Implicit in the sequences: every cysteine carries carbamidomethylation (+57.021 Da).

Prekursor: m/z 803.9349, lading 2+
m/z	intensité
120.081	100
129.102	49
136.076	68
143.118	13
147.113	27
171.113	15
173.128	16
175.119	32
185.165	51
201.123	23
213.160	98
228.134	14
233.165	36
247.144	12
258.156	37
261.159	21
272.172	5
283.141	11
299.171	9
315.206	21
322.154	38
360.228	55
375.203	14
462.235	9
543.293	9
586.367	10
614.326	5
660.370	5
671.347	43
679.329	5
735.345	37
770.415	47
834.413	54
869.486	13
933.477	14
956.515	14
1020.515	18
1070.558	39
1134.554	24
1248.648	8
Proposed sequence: LVFINSVVGGAIDM[Oxidation]R
ID confidence: 0.99
Lower-ranked matches: none in contention
Modified residues: oxidation on M14
Monoisotopic mass: 1605.8549 Da
Matched intensity: 74%
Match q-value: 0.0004
Order not shown by the fragments: L1-V2, G9-D13
Peaks accounted for:
175.119 y1
322.154 y2
735.345 y7
834.413 y8
933.477 y9
1020.515 y10
1134.554 y11
213.160 b2
360.228 b3
258.156 y2-CH4SO
614.326 y6-CH4SO
671.347 y7-CH4SO
770.415 y8-CH4SO
869.486 y9-CH4SO
956.515 y10-CH4SO
1070.558 y11-CH4SO
185.165 a2
228.134 int. IN
233.165 int. FI-CO
247.144 int. VF
261.159 int. FI
299.171 int. GGAI
375.203 int. FIN
462.235 int. FINS
120.081 immonium F

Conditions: Protease: trypsin. Instrument for these spectra: Q Exactive HF.